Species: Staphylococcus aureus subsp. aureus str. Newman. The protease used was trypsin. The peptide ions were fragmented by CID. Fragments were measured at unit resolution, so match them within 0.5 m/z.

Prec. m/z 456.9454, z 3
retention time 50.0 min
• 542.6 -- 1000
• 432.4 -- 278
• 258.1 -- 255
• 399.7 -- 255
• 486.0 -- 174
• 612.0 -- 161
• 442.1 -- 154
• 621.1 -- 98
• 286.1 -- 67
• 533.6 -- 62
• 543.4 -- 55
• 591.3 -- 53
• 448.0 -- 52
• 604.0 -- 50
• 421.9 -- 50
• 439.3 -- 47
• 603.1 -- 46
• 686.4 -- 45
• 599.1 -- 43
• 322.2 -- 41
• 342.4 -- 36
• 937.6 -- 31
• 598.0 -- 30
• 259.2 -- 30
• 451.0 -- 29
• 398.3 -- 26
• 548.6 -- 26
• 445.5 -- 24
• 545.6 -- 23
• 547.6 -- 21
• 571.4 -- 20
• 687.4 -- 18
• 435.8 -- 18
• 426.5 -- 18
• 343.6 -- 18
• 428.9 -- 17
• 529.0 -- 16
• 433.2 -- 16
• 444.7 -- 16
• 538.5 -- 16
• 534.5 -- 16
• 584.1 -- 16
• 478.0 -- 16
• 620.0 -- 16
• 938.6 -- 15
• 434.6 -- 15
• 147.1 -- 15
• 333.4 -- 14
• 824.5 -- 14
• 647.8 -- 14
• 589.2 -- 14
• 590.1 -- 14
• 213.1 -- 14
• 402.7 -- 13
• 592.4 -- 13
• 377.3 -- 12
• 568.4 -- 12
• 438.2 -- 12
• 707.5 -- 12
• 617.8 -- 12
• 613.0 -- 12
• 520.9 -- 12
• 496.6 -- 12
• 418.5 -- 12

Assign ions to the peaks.
y9^2	542.6
a2 or y2-H2O	258.1
y10^3	399.7
y8^2	486.0
b10^2	612.0
b2	286.1
y7^2	421.9
b10-H2O^2	603.1
y6	686.4
y10^2	599.1
b5^2	342.4
precursor-H2O^3	451.0
b9^2	547.6
y6 M+1	687.4

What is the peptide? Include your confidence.
[+57.0215]-DILKRPVITEK
Confidence in the match: good

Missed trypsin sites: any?
1 missed: after K4.

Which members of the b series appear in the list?
b2, b5, b9 and b10.

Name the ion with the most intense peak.
At m/z 542.6: y9^2, corresponding to the last 9 residues (LKRPVITEK), charge 2+.